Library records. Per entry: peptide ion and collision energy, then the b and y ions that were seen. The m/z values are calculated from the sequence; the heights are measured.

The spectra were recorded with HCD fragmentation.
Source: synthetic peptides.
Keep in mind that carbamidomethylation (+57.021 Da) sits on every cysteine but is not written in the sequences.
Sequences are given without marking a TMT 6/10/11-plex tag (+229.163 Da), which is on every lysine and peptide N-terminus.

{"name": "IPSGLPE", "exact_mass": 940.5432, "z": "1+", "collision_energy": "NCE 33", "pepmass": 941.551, "peaks": [[343.254,100,"b1"],[697.445,50,"b5"],[245.113,45,"y2"],[584.361,32,"b4"],[599.304,27,"y6"],[527.339,6,"b3"],[440.307,3,"b2"],[358.197,2,"y3"]]}

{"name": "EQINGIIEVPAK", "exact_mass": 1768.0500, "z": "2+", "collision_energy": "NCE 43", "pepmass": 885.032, "peaks": [[544.366,100,"y3"],[487.271,82,"b2"],[359.213,59,"b1"],[771.420,48,"b5"],[376.276,46,"y1"],[884.504,32,"b6"],[714.398,24,"b4"],[600.355,21,"b3"],[1126.631,19,"b8"],[643.434,16,"y4"],[997.588,14,"b7"],[447.313,11,"y2"],[1225.699,3,"b9"],[1055.666,1,"y8"]]}

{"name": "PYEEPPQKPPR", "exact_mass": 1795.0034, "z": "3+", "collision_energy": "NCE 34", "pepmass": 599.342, "peaks": [[524.827,100,"y7++"],[748.371,76,"b4"],[1048.646,65,"y7"],[619.329,60,"b3"],[175.119,49,"y1"],[951.594,37,"y6"],[476.301,35,"y6++"],[369.224,32,"y3"],[490.286,26,"b2"],[714.400,24,"b8++"],[1070.536,9,"b7"],[1469.795,9,"y10"],[272.172,8,"y2"],[589.348,7,"y8++"],[726.482,7,"y4"],[735.401,7,"y10++"],[845.424,7,"b5"],[1177.689,7,"y8"],[854.541,6,"y5"],[1306.732,6,"y9"],[363.745,4,"y4++"]]}

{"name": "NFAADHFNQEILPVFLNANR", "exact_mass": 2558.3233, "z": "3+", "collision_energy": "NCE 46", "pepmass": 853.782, "peaks": [[748.383,100,"b5"],[443.224,30,"b6++"],[562.319,28,"b3"],[491.282,25,"b2"],[633.356,18,"b4"],[175.119,14,"y1"],[930.516,11,"y8"],[573.780,8,"b8++"],[885.442,6,"b6"],[516.759,5,"b7++"],[734.394,5,"y6"],[360.199,4,"y3"],[474.242,4,"y4"],[587.326,4,"y5"],[289.162,3,"y2"],[1043.600,3,"y9"],[637.809,2,"b9++"],[702.331,2,"b10++"],[833.463,2,"y7"],[1156.684,2,"y10"]]}

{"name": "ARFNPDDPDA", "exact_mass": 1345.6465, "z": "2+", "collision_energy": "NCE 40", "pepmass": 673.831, "peaks": [[523.267,100,"b7++"],[465.753,58,"b6++"],[302.135,17,"y3"],[1045.526,8,"b7"],[408.240,7,"b5++"],[930.500,7,"b6"],[718.420,6,"b4"],[301.207,5,"b1"],[629.307,5,"b9++"],[205.082,4,"y2"],[457.308,3,"b2"],[604.377,3,"b3"],[417.162,2,"y4"],[571.793,1,"b8++"]]}

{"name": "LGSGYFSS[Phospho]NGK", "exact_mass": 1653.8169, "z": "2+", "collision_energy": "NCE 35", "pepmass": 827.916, "peaks": [[343.254,100,"b1"],[376.276,73,"y1"],[707.393,70,"b5"],[854.461,57,"b6"],[400.276,49,"b2"],[547.340,46,"y3"],[544.329,45,"b4"],[433.297,41,"y2"],[487.308,35,"b3"],[941.493,19,"b7"]]}